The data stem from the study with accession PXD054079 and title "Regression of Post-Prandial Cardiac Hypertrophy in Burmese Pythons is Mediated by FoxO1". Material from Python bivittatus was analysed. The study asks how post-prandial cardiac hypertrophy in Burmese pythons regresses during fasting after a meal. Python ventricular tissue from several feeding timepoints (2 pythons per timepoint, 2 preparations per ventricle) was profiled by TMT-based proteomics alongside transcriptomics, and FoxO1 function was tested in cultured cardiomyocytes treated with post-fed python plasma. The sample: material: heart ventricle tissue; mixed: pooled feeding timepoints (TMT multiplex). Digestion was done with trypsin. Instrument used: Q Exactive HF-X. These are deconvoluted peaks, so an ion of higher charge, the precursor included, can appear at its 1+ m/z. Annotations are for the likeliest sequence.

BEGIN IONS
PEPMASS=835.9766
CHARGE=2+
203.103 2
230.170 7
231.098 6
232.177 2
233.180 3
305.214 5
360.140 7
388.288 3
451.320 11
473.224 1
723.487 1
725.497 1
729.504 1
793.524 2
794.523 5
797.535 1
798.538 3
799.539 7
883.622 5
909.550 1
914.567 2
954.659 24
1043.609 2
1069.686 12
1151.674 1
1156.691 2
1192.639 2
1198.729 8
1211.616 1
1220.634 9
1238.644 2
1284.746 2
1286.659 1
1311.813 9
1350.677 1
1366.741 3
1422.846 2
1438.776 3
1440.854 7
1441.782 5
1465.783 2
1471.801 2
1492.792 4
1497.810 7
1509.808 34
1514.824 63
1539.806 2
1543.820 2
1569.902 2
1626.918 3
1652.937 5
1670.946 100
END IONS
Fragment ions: a2 at 203.103; b2 at 231.098; intact tag at 305.214; b3 at 360.140; y1 at 451.320; b4 at 473.224; y2 at 883.622; y3 at 954.659; y4 at 1069.686; a8 at 1192.639; y5 at 1198.729; b8 at 1220.634; y6 at 1311.813; y7-H2O at 1422.846; y7 at 1440.854; y8 at 1569.902; prec at 1670.946
Proposed sequence: TEELEDAK(+304.21)K(+304.21)
Probability correct: 99%
Chemical formula: C60[13C]14H125N13[15N]4O25
Error: +0.2 ppm
Matched intensity: 53%
Bond coverage: 8 of 8
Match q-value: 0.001
Protein: Myosin heavy chain, cardiac muscle isoform isoform X3 (LOC103050634, A0A9F2QWV4)
Location: 1473-1481
Precursor neutral mass: 1669.939 Da